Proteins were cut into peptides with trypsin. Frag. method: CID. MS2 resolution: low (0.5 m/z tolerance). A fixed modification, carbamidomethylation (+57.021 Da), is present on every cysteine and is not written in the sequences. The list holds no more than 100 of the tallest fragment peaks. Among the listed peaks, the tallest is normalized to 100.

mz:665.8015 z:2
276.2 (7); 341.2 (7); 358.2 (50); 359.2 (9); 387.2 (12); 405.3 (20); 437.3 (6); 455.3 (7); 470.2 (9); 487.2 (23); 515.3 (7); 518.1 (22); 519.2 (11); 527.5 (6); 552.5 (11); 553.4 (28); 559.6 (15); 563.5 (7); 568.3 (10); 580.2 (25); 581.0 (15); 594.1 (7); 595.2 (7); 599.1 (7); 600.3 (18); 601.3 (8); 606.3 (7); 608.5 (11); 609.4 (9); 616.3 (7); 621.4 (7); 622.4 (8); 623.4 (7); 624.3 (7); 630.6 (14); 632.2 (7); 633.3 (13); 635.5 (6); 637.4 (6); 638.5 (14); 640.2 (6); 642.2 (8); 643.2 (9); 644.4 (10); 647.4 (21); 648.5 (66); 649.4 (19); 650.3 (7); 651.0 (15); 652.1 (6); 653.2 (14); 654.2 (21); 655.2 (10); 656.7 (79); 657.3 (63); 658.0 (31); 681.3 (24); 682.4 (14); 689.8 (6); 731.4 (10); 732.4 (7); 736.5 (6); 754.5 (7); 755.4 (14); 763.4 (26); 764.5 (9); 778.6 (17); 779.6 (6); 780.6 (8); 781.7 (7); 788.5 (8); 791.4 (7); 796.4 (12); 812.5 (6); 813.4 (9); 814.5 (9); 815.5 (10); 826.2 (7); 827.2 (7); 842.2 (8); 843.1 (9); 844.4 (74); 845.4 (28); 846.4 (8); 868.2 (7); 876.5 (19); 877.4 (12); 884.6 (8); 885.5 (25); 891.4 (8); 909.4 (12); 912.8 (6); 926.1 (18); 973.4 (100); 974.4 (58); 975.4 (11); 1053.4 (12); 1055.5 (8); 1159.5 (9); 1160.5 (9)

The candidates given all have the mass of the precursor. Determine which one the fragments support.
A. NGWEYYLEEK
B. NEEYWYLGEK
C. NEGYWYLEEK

Answer: A (NGWEYYLEEK). The matched b and y ions number 16 for A, 5 for B and 11 for C.

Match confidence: 0.99
Peak assignments: 276.2 -> y2, 405.3 -> y3, 681.3 -> y5, 844.4 -> y6, 973.4 -> y7, 1159.5 -> y8, 580.2 -> y8²⁺, 358.2 -> b3, 487.2 -> b4, 650.3 -> b5, 813.4 -> b6, 1055.5 -> b8, 470.2 -> b4-NH3, 632.2 -> b5-H2O, 633.3 -> b5-NH3, 909.4 -> b7-NH3, 656.7 -> precursor-H2O²⁺, 359.2 -> b3 13C, 845.4 -> y6 13C, 974.4 -> y7 13C